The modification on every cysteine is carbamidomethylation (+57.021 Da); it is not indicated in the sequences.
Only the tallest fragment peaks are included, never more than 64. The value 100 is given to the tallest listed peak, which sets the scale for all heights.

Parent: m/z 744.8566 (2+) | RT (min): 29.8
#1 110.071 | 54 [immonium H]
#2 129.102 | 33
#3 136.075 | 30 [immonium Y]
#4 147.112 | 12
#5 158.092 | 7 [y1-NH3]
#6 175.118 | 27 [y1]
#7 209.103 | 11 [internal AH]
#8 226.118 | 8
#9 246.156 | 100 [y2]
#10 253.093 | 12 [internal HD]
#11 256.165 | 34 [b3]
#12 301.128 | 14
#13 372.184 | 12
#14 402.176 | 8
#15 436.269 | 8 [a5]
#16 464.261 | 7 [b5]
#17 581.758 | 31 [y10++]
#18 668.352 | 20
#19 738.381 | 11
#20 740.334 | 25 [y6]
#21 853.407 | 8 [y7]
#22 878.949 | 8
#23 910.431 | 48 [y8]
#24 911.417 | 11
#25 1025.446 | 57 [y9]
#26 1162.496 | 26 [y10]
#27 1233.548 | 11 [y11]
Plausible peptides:
#1 AALAHDGLSYEDAR (prob. 0.99)
PTMs: none; Calculated monoisotopic mass: 1487.7005 Da; Precursor mass error: -1.2 ppm; Matched intensity: 78%; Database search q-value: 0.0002; Neutral mass: 1487.699 Da

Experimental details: Digestion enzyme: trypsin. How were the spectra acquired? On Q Exactive, using HCD.